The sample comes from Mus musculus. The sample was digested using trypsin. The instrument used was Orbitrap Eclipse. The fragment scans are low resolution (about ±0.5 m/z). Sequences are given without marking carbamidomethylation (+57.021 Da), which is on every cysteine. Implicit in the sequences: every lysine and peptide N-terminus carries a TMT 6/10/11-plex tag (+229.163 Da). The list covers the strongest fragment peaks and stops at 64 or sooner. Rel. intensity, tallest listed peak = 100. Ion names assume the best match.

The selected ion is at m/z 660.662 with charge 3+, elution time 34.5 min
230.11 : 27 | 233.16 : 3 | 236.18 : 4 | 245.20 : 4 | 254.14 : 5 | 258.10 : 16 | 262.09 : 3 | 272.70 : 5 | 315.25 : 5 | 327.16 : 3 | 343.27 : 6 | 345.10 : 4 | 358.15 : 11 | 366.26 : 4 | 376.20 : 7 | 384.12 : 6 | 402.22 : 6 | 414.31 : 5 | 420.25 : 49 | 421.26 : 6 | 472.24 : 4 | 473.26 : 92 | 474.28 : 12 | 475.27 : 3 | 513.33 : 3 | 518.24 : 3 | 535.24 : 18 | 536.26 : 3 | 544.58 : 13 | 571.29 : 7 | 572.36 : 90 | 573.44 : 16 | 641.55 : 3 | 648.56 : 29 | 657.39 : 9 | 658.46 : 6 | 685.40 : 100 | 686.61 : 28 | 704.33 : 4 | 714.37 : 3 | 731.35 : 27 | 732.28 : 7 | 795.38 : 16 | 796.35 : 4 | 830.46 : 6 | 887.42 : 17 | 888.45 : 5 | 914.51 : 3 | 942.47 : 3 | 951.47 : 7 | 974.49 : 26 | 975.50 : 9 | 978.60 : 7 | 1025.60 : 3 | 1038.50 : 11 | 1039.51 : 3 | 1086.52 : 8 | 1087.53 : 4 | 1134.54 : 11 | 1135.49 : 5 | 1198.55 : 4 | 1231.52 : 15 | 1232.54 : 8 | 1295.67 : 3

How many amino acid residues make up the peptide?
Peptide length = 16 residues.

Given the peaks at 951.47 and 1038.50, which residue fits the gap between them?
The match is serine (S): gap 87.03, residue mass 87.03.

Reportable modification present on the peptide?
Yes - oxidation on M10.

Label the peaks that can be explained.
245.20  y2-NH3
262.09  y2
358.15  b1
402.22  y4-H2O
420.25  y4
421.26  y4 13C
473.26  b2
474.28  b2 13C
518.24  y5-NH3
535.24  y5
536.26  y5 13C
572.36  b3
573.44  b3 13C
648.56  y12^2
657.39  a4
685.40  b4
714.37  b11-H2O^2
795.38  y7
796.35  y7 13C
914.51  a6
942.47  b6
951.47  y9
1038.50  y10
1039.51  y10 13C
1086.52  b8
1087.53  b8 13C
1198.55  y11
1295.67  y12

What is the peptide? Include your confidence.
{"QDVLPCSGVM[+15.9949]LDGTSR": "99%"}

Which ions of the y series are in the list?
y2, y4, y5, y7, y9, y10, y11 and y12.

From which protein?
Alcohol dehydrogenase 6A (class V) (Adh6a, E9Q5Z6), residues 115 to 130.